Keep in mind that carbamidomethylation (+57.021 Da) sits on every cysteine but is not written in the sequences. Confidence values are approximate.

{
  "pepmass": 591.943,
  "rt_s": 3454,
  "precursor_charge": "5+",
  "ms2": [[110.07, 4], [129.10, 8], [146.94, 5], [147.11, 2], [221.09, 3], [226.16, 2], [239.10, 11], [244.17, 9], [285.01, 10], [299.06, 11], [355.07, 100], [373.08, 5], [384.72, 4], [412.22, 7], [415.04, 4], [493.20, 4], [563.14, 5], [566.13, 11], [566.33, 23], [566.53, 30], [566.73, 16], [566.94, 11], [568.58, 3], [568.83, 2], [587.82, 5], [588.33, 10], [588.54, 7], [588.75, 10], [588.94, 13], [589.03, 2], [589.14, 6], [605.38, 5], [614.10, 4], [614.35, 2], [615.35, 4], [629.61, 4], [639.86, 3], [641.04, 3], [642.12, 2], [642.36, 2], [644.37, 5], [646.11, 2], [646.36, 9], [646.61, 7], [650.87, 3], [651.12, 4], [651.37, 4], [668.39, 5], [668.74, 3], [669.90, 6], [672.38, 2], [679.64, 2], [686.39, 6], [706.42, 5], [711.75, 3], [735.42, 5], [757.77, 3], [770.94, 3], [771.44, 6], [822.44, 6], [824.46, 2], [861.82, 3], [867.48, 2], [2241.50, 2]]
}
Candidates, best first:
- EPRLFRLIALEMAKIHTIHANGSLPK (prob. 0.90)
PTMs: none
Elemental formula: C134H223N39O34S
Matched intensity: 38%
Organism: Homo sapiens
Observed mass: 2954.679 Da
Residues the ladder does not order: P2-L10, H16-I18, N21-L24
Fragment annotation: 110.07: Imm-H; 129.10: y(1)-H2O; 147.11: y(1); 226.16: y(2)-H2O; 244.17: y(2); 412.22: y(8)^2; 566.13: y(25)^5; 566.33: y(25)^5 iso1; 566.53: y(25)^5 iso2; 566.73: y(25)^5 iso3; 587.82: y(11)^2; 588.33: prec-H2O^5; 588.54: prec-NH3^5; 605.38: b(10)^2; 615.35: y(6); 644.37: y(12)^2; 669.90: b(11)^2; 686.39: y(7); 711.75: b(18)^3; 735.42: b(12)^2; 770.94: b(13)^2; 771.44: b(13)^2 iso1

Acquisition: The biological source of the sample is Homo sapiens. Digested with trypsin. Fragmentation: HCD.